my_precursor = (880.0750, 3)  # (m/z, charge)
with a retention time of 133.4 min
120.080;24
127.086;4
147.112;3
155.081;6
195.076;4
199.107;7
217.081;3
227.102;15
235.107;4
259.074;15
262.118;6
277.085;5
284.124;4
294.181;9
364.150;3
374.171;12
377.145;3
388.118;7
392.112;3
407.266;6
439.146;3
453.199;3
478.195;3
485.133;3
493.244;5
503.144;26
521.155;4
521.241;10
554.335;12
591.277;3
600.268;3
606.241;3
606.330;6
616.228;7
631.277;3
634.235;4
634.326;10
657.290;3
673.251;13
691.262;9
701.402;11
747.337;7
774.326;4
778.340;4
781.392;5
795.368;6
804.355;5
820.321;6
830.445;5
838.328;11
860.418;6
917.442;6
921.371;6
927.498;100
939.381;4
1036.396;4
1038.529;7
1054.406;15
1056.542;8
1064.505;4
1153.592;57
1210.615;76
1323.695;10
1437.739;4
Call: EM[+15.9949]EDLGFTDFNLGPEPEFFLFK [0.99]
Modified residues: oxidation on M2
Chemical formula: C124H172N24O38S
Calculated mass: 2637.1985 Da
Precursor error: +1.8 ppm
Matched intensity: 90%
Bonds covered: 19 of 21
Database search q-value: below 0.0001
Precursor neutral mass: 2637.203 Da
Peaks accounted for:
ion	m/z
y7	927.498
y10	1210.615
y9	1153.592
b4-H2O	503.144
imm F	120.080
b9	1054.406
int PE	227.102
b2-H2O	259.074
b6-H2O	673.251
int PEF	374.171
y4	554.335
b7	838.328
y5	701.402
int PEFFL	634.326
int PEFF	521.241
y11	1323.695
y2	294.181
b6	691.262
y8	1056.542
b5-H2O	616.228
int PE-CO	199.107
b3-H2O	388.118
y8-H2O	1038.529
int PEPEFF	747.337
y3	407.266
int GP	155.081
int FN	262.118
b8-H2O	921.371
b7-H2O	820.321
int PEFFLF	781.392
y6	830.445
b2	277.085
b4	521.155
y12	1437.739
b9-H2O	1036.396
int GPE	284.124
b8	939.381
int GP-CO	127.086
b7-CH4SO	774.326
b5	634.235
y1	147.112
int TD	217.081
int TDFN	478.195
int PEPEF	600.268
a5	606.241
int DFN	377.145
int M[+15.9949]ED	392.112
int PEPE	453.199
int FTD	364.150

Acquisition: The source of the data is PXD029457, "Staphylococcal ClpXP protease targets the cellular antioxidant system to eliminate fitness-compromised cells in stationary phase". This one is from Staphylococcus aureus. Cleaved with trypsin. Spectra were acquired on Orbitrap Fusion Lumos.